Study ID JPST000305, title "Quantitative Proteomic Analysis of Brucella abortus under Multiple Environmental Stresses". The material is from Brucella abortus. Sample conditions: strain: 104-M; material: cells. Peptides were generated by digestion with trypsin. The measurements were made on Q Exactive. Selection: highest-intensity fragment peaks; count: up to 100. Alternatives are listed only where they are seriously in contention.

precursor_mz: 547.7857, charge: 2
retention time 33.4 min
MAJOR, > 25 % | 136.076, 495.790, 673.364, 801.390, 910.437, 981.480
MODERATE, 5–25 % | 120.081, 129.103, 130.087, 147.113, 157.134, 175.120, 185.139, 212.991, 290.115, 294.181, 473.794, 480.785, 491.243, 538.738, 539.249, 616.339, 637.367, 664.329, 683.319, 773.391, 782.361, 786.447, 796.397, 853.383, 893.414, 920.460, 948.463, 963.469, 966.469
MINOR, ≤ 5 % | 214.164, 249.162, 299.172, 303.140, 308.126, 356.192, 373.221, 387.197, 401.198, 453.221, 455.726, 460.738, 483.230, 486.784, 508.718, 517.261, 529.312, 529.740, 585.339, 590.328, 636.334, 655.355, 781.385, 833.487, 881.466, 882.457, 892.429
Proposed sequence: IANLTEHFK with a sodium ion in place of a proton (+21.982 Da) (unlocalised) (0.90)
Protein match: Small ribosomal subunit protein uS15 (rpsO, P0C0Z5); Location: 36-44; Neutral mass: 1093.557 Da
Fragment matches:
mz,ion
120.08,immonium F
129.10,y1-H2O
130.09,y1-NH3
147.11,y1
157.13,a2
294.18,y2
299.17,b3
401.20,b7++
455.73,y7++
491.24,y8++
636.33,a6
664.33,b6
683.32,y5
773.39,a7
796.40,y6
801.39,b7
892.43,y7-H2O
893.41,y7-NH3
910.44,y7
920.46,a8
948.46,b8
963.47,y8-H2O
981.48,y8